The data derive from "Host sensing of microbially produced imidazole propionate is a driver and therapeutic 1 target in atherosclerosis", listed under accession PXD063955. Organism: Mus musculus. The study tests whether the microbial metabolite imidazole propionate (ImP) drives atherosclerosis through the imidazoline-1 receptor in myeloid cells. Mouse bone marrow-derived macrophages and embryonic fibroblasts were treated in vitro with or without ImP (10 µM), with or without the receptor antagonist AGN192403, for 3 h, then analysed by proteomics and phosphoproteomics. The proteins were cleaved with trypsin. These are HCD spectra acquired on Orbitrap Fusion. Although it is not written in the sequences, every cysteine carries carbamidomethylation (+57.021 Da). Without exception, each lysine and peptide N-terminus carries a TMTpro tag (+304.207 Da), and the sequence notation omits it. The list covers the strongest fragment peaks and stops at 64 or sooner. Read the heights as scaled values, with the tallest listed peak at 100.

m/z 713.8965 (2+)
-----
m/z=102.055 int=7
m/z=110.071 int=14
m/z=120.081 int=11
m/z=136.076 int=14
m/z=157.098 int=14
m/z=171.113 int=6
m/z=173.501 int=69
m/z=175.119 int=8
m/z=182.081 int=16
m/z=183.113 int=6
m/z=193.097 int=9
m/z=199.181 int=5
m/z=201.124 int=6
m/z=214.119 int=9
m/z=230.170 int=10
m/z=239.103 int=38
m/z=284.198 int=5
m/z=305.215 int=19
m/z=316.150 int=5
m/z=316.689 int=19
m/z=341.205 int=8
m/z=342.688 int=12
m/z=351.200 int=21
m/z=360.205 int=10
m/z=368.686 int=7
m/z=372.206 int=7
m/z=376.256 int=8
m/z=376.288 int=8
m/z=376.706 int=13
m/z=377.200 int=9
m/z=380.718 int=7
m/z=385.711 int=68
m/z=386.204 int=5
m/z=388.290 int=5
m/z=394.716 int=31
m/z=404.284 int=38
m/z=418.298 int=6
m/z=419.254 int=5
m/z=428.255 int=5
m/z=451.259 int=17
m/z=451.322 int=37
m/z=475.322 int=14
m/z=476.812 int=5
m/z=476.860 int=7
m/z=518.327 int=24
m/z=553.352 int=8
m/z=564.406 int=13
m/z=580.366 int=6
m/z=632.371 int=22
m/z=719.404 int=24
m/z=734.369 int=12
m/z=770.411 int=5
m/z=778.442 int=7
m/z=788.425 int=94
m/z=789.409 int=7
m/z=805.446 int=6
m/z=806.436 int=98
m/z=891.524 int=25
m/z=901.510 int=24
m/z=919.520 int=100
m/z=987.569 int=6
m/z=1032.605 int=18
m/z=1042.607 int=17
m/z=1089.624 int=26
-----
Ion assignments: y1 +Y at 182.081 | y2 +G at 239.103 | b1 +V at 404.284 | b2 +N at 518.327 | b3 +N at 632.371 | b4 +S at 719.404 | b5 +S at 806.436 | b6 +L at 919.520 | b7 +I at 1032.605 | b8 +G at 1089.624 | b5-H2O at 788.425 | b5-NH3 at 789.409 | b6-H2O at 901.510 | a1 at 376.288 | a5 at 778.442 | a6 at 891.524 | internal-GV at 157.098 | internal-IG at 171.113 | internal-SL-H2O at 183.113 | internal-SL at 201.124 | internal-GVG at 214.119 | internal-LIG at 284.198 | immonium Y at 136.076 | intact tag at 305.215
Sequence: VNNSSLIGVGY
Certainty: almost certain
Other possibilities: none close
Mods: only the fixed ones | Formula: C57[13C]7H104N14[15N]2O20 | Mass error: -0.3 ppm | Protein match: Non-selective voltage-gated ion channel VDAC2 (Vdac2, Q60930) | Protein positions: 249-259 | Species: Mus musculus | Precursor neutral mass: 1425.778 Da | Cleavage: one end was not made by the enzyme | Residues whose order the peaks leave open: none